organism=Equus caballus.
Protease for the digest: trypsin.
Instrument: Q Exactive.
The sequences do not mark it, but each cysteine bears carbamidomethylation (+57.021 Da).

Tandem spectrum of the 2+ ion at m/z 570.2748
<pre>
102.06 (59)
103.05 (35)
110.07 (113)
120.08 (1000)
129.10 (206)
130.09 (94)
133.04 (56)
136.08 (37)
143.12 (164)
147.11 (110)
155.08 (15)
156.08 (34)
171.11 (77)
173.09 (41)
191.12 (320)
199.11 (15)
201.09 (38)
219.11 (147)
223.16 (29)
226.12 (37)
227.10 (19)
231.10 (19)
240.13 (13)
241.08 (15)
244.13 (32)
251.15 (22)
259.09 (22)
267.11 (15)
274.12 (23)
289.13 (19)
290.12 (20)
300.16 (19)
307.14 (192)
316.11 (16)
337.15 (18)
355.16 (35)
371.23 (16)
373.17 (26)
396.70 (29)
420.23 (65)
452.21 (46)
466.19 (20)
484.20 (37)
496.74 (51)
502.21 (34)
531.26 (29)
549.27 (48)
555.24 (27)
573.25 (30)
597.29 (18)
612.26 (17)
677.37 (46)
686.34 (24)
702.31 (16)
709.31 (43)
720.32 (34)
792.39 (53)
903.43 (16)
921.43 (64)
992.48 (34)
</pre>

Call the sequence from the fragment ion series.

The precursor has m/z 570.2748 and charge 2+, which gives a neutral mass of 1138.535 Da.

y series, C-terminal end first, starting from the mass of water plus a proton (19.018):
y1 147.11: +128.09 = K
y2 307.14: +160.03 = C(+57.02)
y3 420.23: +113.09 = L/I
y4 549.27: +129.04 = E
y5 677.37: +128.10 = K
y6 792.39: +115.02 = D
y7 921.43: +129.04 = E
y8 992.48: +71.05 = A
Step from the last y ion to MH+: 147.06 = F

b series | from N-terminus | start H+ (1.007):
b2 219.11: +218.10 = possibly A + F
b ion 720.32: +501.21 = a gap (residues unknown)
From: last b ion; to: whole peptide (MH+ - H2O); difference: 401.21 = a gap (residues unknown)

Matched peptide: FAEDKEICK. Calculated mass: 1138.533 Da. Caveat: nothing in these steps tells L from I.

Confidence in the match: 0.99
Fragment ions: 102.06 imm E | 120.08 imm F | 129.10 y1-18 | 130.09 y1-17 | 133.04 imm C(cam) | 147.11 y1 | 173.09 internal AE-28 | 191.12 a2 | 201.09 internal AE | 219.11 b2 | 244.13 internal DK | 274.12 internal IC | 289.13 y2-18 | 290.12 y2-17 | 307.14 y2 | 316.11 internal AED | 355.16 internal EDK-18 | 371.23 internal KEI | 373.17 internal EDK | 396.70 y6^2 | 420.23 y3 | 452.21 y7-18^2 | 496.74 y8^2 | 502.21 internal EDKE | 531.26 y4-18 | 549.27 y4 | 677.37 y5 | 702.31 b6-18 | 720.32 b6 | 792.39 y6 | 903.43 y7-18 | 921.43 y7 | 992.48 y8